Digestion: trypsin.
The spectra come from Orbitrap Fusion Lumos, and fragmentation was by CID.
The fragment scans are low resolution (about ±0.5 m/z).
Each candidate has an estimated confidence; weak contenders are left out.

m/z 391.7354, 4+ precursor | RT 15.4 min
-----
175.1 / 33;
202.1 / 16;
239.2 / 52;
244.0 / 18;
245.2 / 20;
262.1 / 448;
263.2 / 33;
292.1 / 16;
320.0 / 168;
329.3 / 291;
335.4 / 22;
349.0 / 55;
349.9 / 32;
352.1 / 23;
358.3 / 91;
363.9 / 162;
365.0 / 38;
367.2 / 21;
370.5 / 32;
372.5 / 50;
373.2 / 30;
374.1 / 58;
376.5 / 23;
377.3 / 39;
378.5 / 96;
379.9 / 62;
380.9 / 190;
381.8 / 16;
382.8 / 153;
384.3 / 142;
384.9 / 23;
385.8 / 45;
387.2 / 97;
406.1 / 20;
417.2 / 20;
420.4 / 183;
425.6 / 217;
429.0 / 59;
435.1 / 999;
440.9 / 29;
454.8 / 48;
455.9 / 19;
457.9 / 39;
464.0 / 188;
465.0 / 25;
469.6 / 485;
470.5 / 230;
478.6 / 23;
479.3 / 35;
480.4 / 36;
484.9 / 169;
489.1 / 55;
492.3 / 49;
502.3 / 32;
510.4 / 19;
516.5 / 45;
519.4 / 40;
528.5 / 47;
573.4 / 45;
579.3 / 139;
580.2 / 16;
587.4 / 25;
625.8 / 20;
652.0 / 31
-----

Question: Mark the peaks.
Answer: 175.1 is y1 +R; 262.1 is y2 +S; 492.3 is y4 +TE; 579.3 is y5 +S; 329.3 is b4^3+; 435.1 is b7^3+ +STE; 358.3 is a1 or b5^3+; 387.2 is precursor-H2O^4+; 580.2 is y5 M+1

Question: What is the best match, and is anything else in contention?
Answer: [TMT6plex]-RK[TMT6plex]LESTESR
Confidence: secure

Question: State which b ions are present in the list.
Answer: b4 and b7.

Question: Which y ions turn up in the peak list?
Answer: y1, y2, y4 and y5.